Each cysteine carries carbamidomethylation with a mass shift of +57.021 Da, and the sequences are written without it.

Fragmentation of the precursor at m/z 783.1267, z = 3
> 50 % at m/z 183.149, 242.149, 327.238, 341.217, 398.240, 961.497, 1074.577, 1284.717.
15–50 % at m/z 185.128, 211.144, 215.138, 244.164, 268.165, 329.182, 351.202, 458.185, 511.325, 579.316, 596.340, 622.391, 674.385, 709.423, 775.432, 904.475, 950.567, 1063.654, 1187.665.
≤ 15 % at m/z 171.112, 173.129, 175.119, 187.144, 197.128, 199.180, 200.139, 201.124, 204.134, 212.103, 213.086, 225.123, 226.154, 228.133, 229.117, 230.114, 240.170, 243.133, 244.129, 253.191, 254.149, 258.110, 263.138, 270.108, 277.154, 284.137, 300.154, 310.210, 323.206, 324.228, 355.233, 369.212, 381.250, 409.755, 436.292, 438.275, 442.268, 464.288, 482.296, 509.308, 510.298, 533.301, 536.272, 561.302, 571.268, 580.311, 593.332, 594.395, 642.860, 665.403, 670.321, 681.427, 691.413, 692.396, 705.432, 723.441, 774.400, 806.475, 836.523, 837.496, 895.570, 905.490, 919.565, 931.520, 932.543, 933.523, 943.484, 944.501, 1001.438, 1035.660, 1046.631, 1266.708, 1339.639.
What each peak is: y2 +PK at 244.164 | y3 +P at 341.217 | y3(2+) at 171.112 | y4 +G at 398.240 | y5 +L at 511.325 | y6 +Y at 674.385 | y7 +T at 775.432 | y8 +E at 904.475 | y9 +G at 961.497 | y10 +I at 1074.577 | y11 +I at 1187.665 | y12 +P at 1284.717 | y12(2+) at 642.860 | b2 +LA at 185.128 | b3 +G at 242.149 | b4 +L at 355.233 | b6 +PG at 509.308 | b7 +I at 622.391 | b8 +T at 723.441 | b9 +L at 836.523 | b10 +N at 950.567 | b11 +L at 1063.654 | y2-H2O at 226.154 | y3-H2O at 323.206 | y6-NH3(2+) at 329.182 | y9-H2O at 943.484 | y12-H2O at 1266.708 | b8-H2O at 705.432 | b11-NH3 at 1046.631 | a4 at 327.238 | a7 at 594.395 | a11 at 1035.660 | int. LP-CO at 183.149 | int. IT-CO at 187.144 | int. IT-H2O at 197.128 | int. LN-CO at 200.139 | int. LP at 211.144 | int. IT at 215.138 | int. LN at 228.133 | int. GLP at 268.165 | int. YL at 277.154 | int. IGE at 300.154 | int. LPI at 324.228 | int. PGIT at 369.212 | int. LPGI at 381.250 | int. ITLN at 442.268 | int. PGITL at 482.296 | int. PGITLN at 596.340
Putative peptide: LAGLPGITLNLPIIGETYLGPPK, probability 99%
Elemental formula: C111H183N25O30
Monoisotopic mass: 2346.3563 Da
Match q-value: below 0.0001
Protein match: Uncharacterized protein (PHATR_43939, B5Y4U4)
Order not fixed by the main ion series: L1-A2, P5-G6, P22-K23

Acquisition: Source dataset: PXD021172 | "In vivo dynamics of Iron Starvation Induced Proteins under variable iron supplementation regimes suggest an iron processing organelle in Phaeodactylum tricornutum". The sample analysed here came from Phaeodactylum tricornutum. Recorded for this sample: material: cells. Digestion protease: trypsin. MS/MS acquired on Q Exactive Plus.